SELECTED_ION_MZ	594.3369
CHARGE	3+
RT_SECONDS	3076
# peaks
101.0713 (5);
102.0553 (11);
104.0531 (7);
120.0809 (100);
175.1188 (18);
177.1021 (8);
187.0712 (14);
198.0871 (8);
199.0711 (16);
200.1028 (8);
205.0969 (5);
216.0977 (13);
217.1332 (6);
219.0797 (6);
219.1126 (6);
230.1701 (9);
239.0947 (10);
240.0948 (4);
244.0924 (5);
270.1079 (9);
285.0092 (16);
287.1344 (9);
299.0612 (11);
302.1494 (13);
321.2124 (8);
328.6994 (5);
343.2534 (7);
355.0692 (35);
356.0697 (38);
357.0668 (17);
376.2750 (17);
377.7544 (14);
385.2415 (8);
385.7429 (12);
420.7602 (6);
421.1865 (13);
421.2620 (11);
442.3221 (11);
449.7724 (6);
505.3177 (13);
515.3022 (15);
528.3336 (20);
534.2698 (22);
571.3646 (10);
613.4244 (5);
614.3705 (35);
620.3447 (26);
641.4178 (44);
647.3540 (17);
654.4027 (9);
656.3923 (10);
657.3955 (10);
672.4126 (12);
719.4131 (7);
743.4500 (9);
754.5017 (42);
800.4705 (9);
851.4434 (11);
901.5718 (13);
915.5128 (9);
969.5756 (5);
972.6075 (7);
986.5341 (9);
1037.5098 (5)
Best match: (tmt)-DAVVPFGFVDEK(tmt)
Conf.: 99%
Could also be: n/a
Precursor mass error: +4.3 ppm | Intensity explained: 29% | Cleavages seen: 7 of 11 | Taxon: Oceanidesulfovibrio marinus | Order taken from the database: D1-V3, P5-G7
Peak labels:
E immonium 102.0553
F immonium 120.0809
whole tag 230.1701
internal-PFG 302.1494
y(1) 376.2750
y(2) 505.3177
b(3) 515.3022
b(4) 614.3705
y(3) 620.3447
y(4) 719.4131
b(7) 915.5128
Probably mixed in: (tmt)-IVETAGEGFLLMDR, charge 3, m/z 593.99; its peaks: y(1) 175.1188, y(3) 421.1865, b(2) 442.3221, y(4) 534.2698, b(3) 571.3646, y(5) 647.3540, b(4) 672.4126, b(5) 743.4500, b(6) 800.4705, y(7) 851.4434, b(8) 986.5341, y(9) 1037.5098

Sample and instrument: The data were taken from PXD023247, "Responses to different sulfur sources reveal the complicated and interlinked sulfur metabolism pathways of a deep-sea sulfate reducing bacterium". Organism(s): Oceanidesulfovibrio marinus. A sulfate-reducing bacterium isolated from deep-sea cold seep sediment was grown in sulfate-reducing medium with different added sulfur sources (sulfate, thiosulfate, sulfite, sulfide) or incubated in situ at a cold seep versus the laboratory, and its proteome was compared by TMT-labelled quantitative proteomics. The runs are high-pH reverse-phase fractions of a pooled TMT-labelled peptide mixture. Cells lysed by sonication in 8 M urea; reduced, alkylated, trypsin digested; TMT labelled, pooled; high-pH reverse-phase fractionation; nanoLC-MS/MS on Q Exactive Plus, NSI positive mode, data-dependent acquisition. The sample: run type: fraction series; strain: CS1; material: cells. enzyme=trypsin. Instrument: Q Exactive Plus (fragmentation by HCD).